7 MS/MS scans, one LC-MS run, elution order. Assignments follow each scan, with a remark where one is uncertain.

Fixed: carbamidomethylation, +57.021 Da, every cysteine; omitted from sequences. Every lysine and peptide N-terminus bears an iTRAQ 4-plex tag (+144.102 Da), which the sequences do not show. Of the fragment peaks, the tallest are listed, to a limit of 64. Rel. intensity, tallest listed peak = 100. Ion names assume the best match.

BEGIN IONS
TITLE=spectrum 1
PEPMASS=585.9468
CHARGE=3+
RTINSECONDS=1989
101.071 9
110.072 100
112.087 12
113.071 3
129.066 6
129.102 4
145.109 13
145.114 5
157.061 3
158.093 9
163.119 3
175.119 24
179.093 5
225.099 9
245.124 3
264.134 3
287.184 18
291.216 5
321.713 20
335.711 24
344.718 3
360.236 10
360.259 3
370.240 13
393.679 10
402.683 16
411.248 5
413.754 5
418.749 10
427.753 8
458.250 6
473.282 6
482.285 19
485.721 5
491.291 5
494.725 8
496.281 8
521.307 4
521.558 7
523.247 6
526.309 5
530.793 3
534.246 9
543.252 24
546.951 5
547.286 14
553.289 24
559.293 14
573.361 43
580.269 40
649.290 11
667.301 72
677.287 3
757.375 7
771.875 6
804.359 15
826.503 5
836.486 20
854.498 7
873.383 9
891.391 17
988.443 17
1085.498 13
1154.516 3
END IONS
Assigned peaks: [(175.12, "y1"), (523.25, "y5"), (580.27, "y6"), (667.30, "y7"), (804.36, "y8"), (402.68, "y8++"), (891.39, "y9"), (988.44, "y10"), (494.73, "y10++"), (1085.50, "y11"), (543.25, "y11++"), (158.09, "y1-NH3"), (245.12, "y2-NH3"), (649.29, "y7-H2O"), (393.68, "y8-H2O++"), (873.38, "y9-H2O"), (485.72, "y10-H2O++"), (534.25, "y11-H2O++"), (1154.52, "y12-H3PO4"), (573.36, "b3-H3PO4"), (287.18, "b3-H3PO4++"), (335.71, "b4-H3PO4++"), (854.50, "b6-H3PO4"), (427.75, "b6-H3PO4++"), (496.28, "b7-H3PO4++"), (553.29, "parent-H3PO4+++"), (225.10, "internal SH"), (110.07, "H immonium"), (112.09, "R-NH3 immonium"), (145.11, "intact tag")]
Candidate: SKS[Phospho]PPSHSGSSSSR (0.98)
Calculated monoisotopic mass: 1754.8192 Da | Protein's organism: Mus musculus | Precursor neutral mass: 1754.819 Da

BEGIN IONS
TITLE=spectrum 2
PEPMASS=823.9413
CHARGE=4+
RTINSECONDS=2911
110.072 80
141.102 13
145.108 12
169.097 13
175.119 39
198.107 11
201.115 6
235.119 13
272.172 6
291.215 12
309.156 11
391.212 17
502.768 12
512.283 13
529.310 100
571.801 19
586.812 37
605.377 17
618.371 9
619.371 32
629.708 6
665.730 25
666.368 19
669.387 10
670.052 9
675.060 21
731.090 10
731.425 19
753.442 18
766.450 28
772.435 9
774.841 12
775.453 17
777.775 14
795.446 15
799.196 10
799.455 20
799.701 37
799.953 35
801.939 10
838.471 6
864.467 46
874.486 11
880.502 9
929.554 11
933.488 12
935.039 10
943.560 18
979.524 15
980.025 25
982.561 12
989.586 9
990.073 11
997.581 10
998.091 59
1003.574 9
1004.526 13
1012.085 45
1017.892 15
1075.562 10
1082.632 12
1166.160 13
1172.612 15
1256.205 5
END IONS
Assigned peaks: [(175.12, "y1"), (529.31, "y5"), (666.37, "y6"), (864.47, "y8"), (933.49, "y25+++"), (391.21, "b6++"), (619.37, "b9++"), (943.56, "b15++"), (1012.09, "b16++"), (675.06, "b16+++"), (731.09, "b18+++"), (512.28, "y5-NH3"), (1004.53, "y10-H3PO4"), (502.77, "y10-H3PO4++"), (1075.56, "y11-H3PO4"), (1172.61, "y12-H3PO4"), (586.81, "y12-H3PO4++"), (979.52, "y19-H3PO4++"), (935.04, "b15-NH3++"), (1003.57, "b16-NH3++"), (1166.16, "b20-H3PO4++"), (799.46, "parent-H3PO4++++"), (141.10, "internal PA-CO"), (169.10, "internal PA"), (235.12, "internal HP"), (110.07, "H immonium"), (145.11, "intact tag"), (731.43, "b18+++ isotope"), (799.70, "parent-H3PO4++++ isotope"), (799.95, "parent-H3PO4++++ 2nd isotope"), (980.03, "y19-H3PO4++ isotope")]
Candidate: RGHSAQIAKPIRPGQHPAAS[Phospho]PTHPGTVR (0.90)
Calculated monoisotopic mass: 3291.7458 Da | Protein's organism: Mus musculus | Precursor neutral mass: 3291.736 Da

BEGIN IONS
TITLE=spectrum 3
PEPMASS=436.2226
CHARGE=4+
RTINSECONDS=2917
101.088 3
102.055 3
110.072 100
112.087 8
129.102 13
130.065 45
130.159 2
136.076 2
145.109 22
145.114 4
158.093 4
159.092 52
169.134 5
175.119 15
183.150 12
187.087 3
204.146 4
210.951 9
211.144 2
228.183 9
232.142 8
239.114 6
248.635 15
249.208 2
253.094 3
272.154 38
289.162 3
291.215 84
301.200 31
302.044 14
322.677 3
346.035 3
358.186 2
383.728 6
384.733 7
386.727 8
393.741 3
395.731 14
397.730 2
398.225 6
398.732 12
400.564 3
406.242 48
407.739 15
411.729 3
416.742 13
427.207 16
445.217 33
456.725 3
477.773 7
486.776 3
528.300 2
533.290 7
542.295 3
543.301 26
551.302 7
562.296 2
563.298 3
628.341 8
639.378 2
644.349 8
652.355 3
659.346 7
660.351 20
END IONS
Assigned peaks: [(291.22, "y1"), (406.24, "y2"), (543.30, "y3"), (272.15, "y3++"), (644.35, "y4"), (322.68, "y4++"), (400.56, "y7+++"), (232.14, "b1"), (289.16, "b2"), (456.73, "b6++"), (358.19, "b3-H2O"), (445.22, "b4-H3PO4"), (407.74, "b6-H3PO4++"), (551.30, "b8-H3PO4++"), (204.15, "a1"), (411.73, "parent-H3PO4++++"), (239.11, "internal TH"), (253.09, "internal HD"), (110.07, "H immonium"), (159.09, "W immonium"), (145.11, "intact tag")]
Candidate: SGSS[Phospho]PKWTHDK (0.60); or SGS[Phospho]SPKWTHDK (0.40)
Protein's organism: Mus musculus | Precursor neutral mass: 1740.861 Da

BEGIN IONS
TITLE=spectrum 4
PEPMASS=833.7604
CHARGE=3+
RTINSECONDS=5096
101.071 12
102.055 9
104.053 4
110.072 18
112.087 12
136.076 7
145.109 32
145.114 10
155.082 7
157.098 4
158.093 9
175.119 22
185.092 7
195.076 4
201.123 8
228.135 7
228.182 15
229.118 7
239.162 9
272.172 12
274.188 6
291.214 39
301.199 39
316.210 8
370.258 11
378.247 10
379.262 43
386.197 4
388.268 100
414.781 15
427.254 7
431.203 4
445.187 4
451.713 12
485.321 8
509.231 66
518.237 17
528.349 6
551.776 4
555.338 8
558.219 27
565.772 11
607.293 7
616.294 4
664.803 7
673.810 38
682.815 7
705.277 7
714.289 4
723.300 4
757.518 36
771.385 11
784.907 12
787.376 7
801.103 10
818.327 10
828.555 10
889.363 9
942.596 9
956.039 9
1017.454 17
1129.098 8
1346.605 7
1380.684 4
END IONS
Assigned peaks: [(291.21, "y1"), (388.27, "y2"), (757.52, "y4"), (379.26, "y4++"), (828.56, "y5"), (414.78, "y5++"), (942.60, "y6"), (528.35, "y7++"), (558.22, "b8++"), (274.19, "y1-NH3"), (370.26, "y2-H2O"), (427.25, "b3-H3PO4"), (723.30, "b5-H2O"), (771.39, "b6-H3PO4"), (386.20, "b6-H3PO4++"), (451.71, "b7-H3PO4++"), (1017.45, "b8-H3PO4"), (509.23, "b8-H3PO4++"), (565.77, "b9-H3PO4++"), (616.29, "b10-H3PO4++"), (1346.61, "b11-H3PO4"), (673.81, "b11-H3PO4++"), (714.29, "b11-NH3++"), (787.38, "b13-H3PO4++"), (801.10, "parent-H3PO4+++"), (201.12, "internal DI-CO"), (228.14, "internal IN"), (229.12, "internal DI"), (555.34, "internal NAPK"), (101.07, "Q immonium"), (102.06, "E immonium"), (104.05, "M immonium"), (112.09, "R-NH3 immonium"), (145.11, "intact tag")]
Candidate: GRS[Phospho]ESQMDITDINAPKPK (0.80); or GRSES[Phospho]QMDITDINAPKPK (0.20)
Protein's organism: Mus musculus | Precursor neutral mass: 2498.259 Da

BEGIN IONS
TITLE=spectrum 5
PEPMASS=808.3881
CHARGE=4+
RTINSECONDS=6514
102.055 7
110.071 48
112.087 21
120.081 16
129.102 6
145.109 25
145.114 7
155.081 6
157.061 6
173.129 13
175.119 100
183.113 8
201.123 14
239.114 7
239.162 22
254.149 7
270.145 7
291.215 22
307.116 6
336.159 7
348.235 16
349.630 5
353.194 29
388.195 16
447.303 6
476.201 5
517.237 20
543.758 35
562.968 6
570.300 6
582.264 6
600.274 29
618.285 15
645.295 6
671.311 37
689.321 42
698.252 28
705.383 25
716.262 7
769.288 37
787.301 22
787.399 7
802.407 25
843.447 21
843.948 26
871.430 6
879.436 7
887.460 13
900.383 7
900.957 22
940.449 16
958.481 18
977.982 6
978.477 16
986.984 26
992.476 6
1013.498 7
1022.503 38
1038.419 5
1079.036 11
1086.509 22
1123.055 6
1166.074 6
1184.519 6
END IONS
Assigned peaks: [(175.12, "y1"), (705.38, "y5"), (353.19, "y5++"), (1086.51, "y8"), (543.76, "y8++"), (843.45, "y12++"), (900.96, "y13++"), (958.48, "y14++"), (986.98, "y15++"), (1022.50, "y16++"), (1079.04, "y17++"), (1166.07, "y19++"), (716.26, "b5"), (787.30, "b6"), (900.38, "b7"), (1184.52, "y9-NH3"), (977.98, "y15-H2O++"), (978.48, "y15-NH3++"), (1013.50, "y16-H2O++"), (388.20, "b3-H3PO4"), (517.24, "b4-H3PO4"), (618.29, "b5-H3PO4"), (698.25, "b5-H2O"), (689.32, "b6-H3PO4"), (769.29, "b6-H2O"), (802.41, "b7-H3PO4"), (173.13, "internal LS-CO"), (183.11, "internal LS-H2O"), (201.12, "internal LS"), (102.06, "E immonium"), (110.07, "H immonium"), (112.09, "R-NH3 immonium"), (145.11, "intact tag"), (843.95, "y12++ isotope")]
Candidate: SSS[Phospho]ETALSSLAGDDIVKDHEDTCIRR (0.35); or SS[Phospho]SETALSSLAGDDIVKDHEDTCIRR (0.35); or S[Phospho]SSETALSSLAGDDIVKDHEDTCIRR (0.30)
Protein's organism: Mus musculus | Precursor neutral mass: 3229.523 Da

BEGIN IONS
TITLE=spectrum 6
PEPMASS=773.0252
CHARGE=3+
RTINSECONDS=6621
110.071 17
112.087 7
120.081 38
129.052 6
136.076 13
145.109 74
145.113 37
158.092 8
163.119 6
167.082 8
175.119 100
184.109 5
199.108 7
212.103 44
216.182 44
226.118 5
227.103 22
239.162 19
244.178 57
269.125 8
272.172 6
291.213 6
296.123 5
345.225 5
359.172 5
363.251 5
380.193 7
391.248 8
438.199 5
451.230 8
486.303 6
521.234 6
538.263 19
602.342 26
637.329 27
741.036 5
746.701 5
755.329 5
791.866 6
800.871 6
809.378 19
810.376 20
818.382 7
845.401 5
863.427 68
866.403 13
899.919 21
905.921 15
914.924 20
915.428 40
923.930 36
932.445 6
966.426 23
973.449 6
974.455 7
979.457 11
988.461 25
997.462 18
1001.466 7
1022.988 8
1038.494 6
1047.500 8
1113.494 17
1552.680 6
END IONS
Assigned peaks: [(175.12, "y1"), (451.23, "y3"), (226.12, "y3++"), (538.26, "y4"), (637.33, "y5"), (863.43, "y7"), (244.18, "b1"), (391.25, "b2"), (602.34, "b4"), (158.09, "y1-NH3"), (521.23, "y4-NH3"), (932.45, "y8-H3PO4"), (809.38, "y14-H3PO4++"), (866.40, "y15-H3PO4++"), (914.92, "y16-H3PO4++"), (988.46, "y17-H3PO4++"), (1022.99, "b17-H3PO4++"), (216.18, "a1"), (363.25, "a2"), (184.11, "internal PN-CO"), (199.11, "internal PE-CO"), (212.10, "internal PN"), (227.10, "internal PE"), (359.17, "internal FPN"), (438.20, "internal PNPE"), (112.09, "R-NH3 immonium"), (120.08, "F immonium"), (145.11, "intact tag"), (915.43, "y16-H3PO4++ isotope")]
Candidate: VFPNPESERSS[Phospho]PEVSFER (0.90); or VFPNPESERS[Phospho]SPEVSFER (0.05); or VFPNPES[Phospho]ERSSPEVSFER (0.05)
Calculated monoisotopic mass: 2316.0545 Da | Protein's organism: Mus musculus | Precursor neutral mass: 2316.054 Da

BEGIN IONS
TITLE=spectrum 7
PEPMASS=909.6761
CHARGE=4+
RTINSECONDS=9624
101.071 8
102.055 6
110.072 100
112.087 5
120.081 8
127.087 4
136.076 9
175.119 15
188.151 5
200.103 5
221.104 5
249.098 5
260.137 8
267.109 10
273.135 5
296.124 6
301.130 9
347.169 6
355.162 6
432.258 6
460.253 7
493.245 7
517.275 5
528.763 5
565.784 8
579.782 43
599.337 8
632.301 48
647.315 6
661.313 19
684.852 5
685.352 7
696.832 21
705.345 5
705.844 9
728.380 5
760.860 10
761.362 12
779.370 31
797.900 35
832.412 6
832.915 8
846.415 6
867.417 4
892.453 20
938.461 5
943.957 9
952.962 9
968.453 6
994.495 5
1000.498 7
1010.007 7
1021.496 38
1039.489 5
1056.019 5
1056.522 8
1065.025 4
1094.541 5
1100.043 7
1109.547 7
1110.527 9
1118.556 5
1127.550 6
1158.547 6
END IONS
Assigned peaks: [(175.12, "y1"), (599.34, "y6"), (728.38, "y7"), (493.25, "y10++"), (1056.52, "y11"), (528.76, "y11++"), (1127.55, "y12"), (684.85, "y14++"), (797.90, "y16++"), (260.14, "b1"), (347.17, "b2"), (460.25, "b3"), (517.28, "b4"), (632.30, "b5"), (779.37, "b6"), (892.45, "b7"), (1021.50, "b8"), (1158.55, "b9"), (579.78, "b9++"), (661.31, "b10++"), (696.83, "b11++"), (760.86, "b12++"), (968.45, "y10-NH3"), (1039.49, "y11-NH3"), (1109.55, "y12-H2O"), (1110.53, "y12-NH3"), (832.41, "y17-H3PO4++"), (952.96, "y20-H3PO4++"), (761.36, "b6-H2O"), (432.26, "a3"), (200.10, "internal AQ"), (249.10, "internal EH-H2O"), (267.11, "internal EH"), (273.14, "internal HY-CO"), (301.13, "internal HY"), (355.16, "internal PEQ"), (101.07, "Q immonium"), (102.06, "E immonium"), (110.07, "H immonium"), (112.09, "R-NH3 immonium"), (120.08, "F immonium"), (136.08, "Y immonium"), (685.35, "y14++ isotope"), (832.92, "y17-H3PO4++ isotope")]
Candidate: DSLGDFIEHYAQLGPSS[Phospho]PEQLAAGAEEGGGPRR (0.95)
Calculated monoisotopic mass: 3634.6811 Da | Protein's organism: Mus musculus | Precursor neutral mass: 3634.675 Da

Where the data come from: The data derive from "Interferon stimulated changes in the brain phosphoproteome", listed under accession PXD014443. The sample under study is from Mus musculus. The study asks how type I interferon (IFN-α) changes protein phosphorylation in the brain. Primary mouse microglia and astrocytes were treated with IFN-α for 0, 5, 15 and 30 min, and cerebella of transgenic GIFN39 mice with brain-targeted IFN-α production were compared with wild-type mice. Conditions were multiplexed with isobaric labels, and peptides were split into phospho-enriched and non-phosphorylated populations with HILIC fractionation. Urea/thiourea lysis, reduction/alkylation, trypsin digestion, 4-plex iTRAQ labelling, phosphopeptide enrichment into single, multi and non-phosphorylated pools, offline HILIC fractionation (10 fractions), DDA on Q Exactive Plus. Experimental condition: material: primary astrocytes; extract: singly phosphorylated peptides; fraction: 2. The enzyme used for digestion was trypsin.